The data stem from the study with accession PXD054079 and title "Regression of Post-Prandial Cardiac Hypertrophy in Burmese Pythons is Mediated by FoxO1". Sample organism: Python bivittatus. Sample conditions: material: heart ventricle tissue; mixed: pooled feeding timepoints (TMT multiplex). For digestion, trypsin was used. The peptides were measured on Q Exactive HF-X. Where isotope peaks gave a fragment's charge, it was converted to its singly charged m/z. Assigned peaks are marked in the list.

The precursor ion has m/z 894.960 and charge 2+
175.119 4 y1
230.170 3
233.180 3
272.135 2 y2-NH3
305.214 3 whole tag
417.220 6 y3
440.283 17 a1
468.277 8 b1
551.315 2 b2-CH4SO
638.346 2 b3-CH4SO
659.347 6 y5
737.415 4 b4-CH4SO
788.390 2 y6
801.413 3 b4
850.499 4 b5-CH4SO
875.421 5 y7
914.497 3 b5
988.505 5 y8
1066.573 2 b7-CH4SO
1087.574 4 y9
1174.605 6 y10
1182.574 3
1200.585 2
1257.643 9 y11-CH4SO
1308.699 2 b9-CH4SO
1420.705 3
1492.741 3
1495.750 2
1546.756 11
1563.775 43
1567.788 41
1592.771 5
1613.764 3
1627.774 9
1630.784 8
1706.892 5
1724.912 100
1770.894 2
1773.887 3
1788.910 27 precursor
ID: (+304.21)-YM(+15.99)SVISELEQNR (prob. 99%)
Modifications: a TMTpro tag on the N-terminus and oxidation on M2
Monoisotopic mass: 1787.9048 Da
Matched intensity: 33%
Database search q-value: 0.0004
From protein: ATP synthase mitochondrial F1 complex assembly factor 1 (ATPAF1, A0A9F2R4A2)
Position in protein: 347-358
Order not fixed by the main ion series: L8-E9, Q10-N11